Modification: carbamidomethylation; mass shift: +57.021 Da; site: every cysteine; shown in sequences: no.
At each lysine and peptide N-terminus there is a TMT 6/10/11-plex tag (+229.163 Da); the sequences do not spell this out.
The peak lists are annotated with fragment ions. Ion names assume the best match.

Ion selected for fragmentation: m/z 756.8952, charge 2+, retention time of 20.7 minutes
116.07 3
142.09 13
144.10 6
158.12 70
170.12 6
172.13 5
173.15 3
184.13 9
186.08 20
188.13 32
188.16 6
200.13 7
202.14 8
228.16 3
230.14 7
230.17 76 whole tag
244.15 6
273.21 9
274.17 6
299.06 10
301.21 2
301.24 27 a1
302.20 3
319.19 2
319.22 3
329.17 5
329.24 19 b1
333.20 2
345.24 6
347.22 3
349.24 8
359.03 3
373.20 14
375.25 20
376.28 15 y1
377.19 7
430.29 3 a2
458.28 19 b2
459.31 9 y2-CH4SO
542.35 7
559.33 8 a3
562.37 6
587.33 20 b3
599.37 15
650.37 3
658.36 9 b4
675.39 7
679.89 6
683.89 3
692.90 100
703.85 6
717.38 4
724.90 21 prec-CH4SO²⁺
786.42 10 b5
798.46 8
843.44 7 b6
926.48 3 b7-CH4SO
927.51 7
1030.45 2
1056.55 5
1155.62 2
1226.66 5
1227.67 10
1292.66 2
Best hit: VEEAQGM[Oxidation]M[Oxidation]K
Assignment confidence: 0.99
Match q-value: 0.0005; Protein match: Luc7-like protein 3 (Luc7l3, Q5SUF2); Protein's organism: Mus musculus; Observed mass: 1511.776 Da; Order taken from the database: none

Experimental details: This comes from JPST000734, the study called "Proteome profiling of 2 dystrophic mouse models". organism=Mus musculus. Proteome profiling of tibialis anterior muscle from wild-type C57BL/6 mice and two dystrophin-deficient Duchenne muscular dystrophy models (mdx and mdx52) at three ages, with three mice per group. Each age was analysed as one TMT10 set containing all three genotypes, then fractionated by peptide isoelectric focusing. The sample: strain: C57BL/6 background; material: tibialis anterior muscle; health: mixed: healthy and Duchenne muscular dystrophy models; time: 80 weeks of age; multiplexed genotypes: wild type, mdx, mdx52 (3 mice each); fraction: IEF fraction 48. Proteolysis: trypsin. The instrument was Q Exactive, and the fragmentation method was HCD.